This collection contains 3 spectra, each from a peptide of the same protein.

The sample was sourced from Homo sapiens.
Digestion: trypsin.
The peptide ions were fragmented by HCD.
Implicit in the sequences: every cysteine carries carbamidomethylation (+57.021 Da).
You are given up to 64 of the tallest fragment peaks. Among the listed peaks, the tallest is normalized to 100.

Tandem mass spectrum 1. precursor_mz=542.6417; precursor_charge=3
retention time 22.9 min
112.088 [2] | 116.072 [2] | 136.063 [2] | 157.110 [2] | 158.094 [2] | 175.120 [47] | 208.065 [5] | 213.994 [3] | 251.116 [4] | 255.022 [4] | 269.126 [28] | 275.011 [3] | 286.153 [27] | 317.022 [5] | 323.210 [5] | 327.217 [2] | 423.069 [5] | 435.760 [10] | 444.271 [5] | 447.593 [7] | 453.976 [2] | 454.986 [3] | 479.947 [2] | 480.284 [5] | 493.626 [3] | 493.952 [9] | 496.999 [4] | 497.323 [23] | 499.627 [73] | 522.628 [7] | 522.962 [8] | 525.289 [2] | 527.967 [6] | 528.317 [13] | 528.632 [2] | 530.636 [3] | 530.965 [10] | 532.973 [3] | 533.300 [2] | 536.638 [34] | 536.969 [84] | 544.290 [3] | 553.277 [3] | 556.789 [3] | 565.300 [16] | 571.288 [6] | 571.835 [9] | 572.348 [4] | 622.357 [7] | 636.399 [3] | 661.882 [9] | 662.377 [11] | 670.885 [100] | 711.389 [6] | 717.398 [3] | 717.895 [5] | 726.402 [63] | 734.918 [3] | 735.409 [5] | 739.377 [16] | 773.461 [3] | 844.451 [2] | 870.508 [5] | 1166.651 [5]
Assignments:
| m/z | ion |
|---|---|
| 175.120 | y(1) |
| 497.323 | y(4) |
| 327.217 | y(5)++ |
| 444.271 | y(7)++ |
| 528.317 | y(9)++ |
| 571.835 | y(10)++ |
| 622.357 | y(11)++ |
| 670.885 | y(12)++ |
| 447.593 | y(12)+++ |
| 499.627 | y(13)+++ |
| 286.153 | b(2) |
| 571.288 | b(5) |
| 739.377 | b(7) |
| 565.300 | b(10)++ |
| 726.402 | b(13)++ |
| 157.110 | y(1)-H2O |
| 158.094 | y(1)-NH3 |
| 636.399 | y(5)-NH3 |
| 773.461 | y(6)-NH3 |
| 870.508 | y(7)-NH3 |
| 435.760 | y(7)-NH3++ |
| 661.882 | y(12)-H2O++ |
| 662.377 | y(12)-NH3++ |
| 269.126 | b(2)-NH3 |
| 553.277 | b(5)-H2O |
| 556.789 | b(10)-NH3++ |
| 717.398 | b(13)-H2O++ |
| 717.895 | b(13)-NH3++ |
| 536.638 | parent-H2O+++ |
| 536.969 | parent-NH3+++ |
| 323.210 | PPK internal |
| 112.088 | imm R-NH3 |
Leading candidate: ERPTSPAPHRPPKR (high, 99%)

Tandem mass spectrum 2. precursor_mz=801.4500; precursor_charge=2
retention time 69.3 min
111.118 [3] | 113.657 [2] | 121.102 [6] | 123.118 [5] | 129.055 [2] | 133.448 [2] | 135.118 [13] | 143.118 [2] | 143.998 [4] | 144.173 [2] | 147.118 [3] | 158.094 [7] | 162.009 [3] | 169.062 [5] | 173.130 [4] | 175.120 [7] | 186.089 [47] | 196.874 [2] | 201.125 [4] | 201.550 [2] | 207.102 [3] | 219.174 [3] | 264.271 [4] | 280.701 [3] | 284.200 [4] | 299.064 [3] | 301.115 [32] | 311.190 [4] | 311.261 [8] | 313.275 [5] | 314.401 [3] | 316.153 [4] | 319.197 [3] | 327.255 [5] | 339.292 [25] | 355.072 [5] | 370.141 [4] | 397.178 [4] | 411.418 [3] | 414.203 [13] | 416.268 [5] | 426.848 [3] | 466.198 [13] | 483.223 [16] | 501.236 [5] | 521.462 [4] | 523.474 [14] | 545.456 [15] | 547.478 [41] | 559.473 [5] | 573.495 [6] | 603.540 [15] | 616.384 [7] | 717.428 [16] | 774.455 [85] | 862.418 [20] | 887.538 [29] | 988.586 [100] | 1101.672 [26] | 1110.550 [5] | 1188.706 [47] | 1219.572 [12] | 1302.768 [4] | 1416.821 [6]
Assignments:
| m/z | ion |
|---|---|
| 175.120 | y(1) |
| 416.268 | y(3) |
| 616.384 | y(5) |
| 717.428 | y(6) |
| 774.455 | y(7) |
| 887.538 | y(8) |
| 988.586 | y(9) |
| 1101.672 | y(10) |
| 1188.706 | y(11) |
| 1416.821 | y(13) |
| 186.089 | b(2) |
| 301.115 | b(3) |
| 414.203 | b(4) |
| 501.236 | b(5) |
| 169.062 | b(2)-NH3 |
| 397.178 | b(4)-NH3 |
| 483.223 | b(5)-H2O |
| 158.094 | a(2) |
| 173.130 | LS-CO internal |
| 201.125 | LS internal |
| 316.153 | DLS internal |
Leading candidate: NADLSITLGTSLQIR (high, 99%)

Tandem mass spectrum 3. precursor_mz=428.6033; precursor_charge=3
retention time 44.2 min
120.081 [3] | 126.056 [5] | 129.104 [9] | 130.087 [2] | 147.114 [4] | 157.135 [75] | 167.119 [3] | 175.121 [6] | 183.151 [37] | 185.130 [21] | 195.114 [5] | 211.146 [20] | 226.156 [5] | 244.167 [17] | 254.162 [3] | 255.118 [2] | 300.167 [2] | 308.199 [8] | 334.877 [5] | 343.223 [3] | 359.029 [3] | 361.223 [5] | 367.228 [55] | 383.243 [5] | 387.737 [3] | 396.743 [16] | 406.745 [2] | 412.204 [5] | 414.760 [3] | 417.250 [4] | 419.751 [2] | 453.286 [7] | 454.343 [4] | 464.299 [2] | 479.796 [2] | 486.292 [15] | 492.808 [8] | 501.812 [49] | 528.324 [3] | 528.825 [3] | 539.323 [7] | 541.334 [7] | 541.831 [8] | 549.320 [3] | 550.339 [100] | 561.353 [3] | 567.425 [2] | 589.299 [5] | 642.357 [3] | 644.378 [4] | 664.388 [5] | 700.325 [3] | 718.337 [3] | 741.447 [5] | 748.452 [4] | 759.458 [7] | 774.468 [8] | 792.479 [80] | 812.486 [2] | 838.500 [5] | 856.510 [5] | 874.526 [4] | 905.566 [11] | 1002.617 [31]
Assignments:
| m/z | ion |
|---|---|
| 147.114 | y(1) |
| 244.167 | y(2) |
| 539.323 | y(5) |
| 792.479 | y(7) |
| 396.743 | y(7)++ |
| 905.566 | y(8) |
| 453.286 | y(8)++ |
| 1002.617 | y(9) |
| 501.812 | y(9)++ |
| 334.877 | y(9)+++ |
| 550.339 | y(10)++ |
| 367.228 | y(10)+++ |
| 185.130 | b(2) |
| 129.104 | y(1)-H2O |
| 130.087 | y(1)-NH3 |
| 226.156 | y(2)-H2O |
| 774.468 | y(7)-H2O |
| 387.737 | y(7)-H2O++ |
| 492.808 | y(9)-H2O++ |
| 541.334 | y(10)-H2O++ |
| 541.831 | y(10)-NH3++ |
| 167.119 | b(2)-H2O |
| 361.223 | b(4)-H2O |
| 157.135 | a(2) |
| 183.151 | LP-CO internal |
| 195.114 | PP internal |
| 211.146 | LP internal |
| 254.162 | PR internal |
| 308.199 | LPP internal |
| 464.299 | PLPR internal |
| 549.320 | PRPPT internal |
| 561.353 | PPLPR internal |
Leading candidate: ALPPLPRPPTPK (high, 99%)

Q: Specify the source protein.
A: NAD-dependent protein deacylase sirtuin-6 (SIRT6, Q8N6T7).

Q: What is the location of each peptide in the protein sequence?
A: NADLSITLGTSLQIR (206-220), ALPPLPRPPTPK (285-296), ERPTSPAPHRPPKR (334-347).

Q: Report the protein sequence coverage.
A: 12% of the protein: 41 of 355 residues.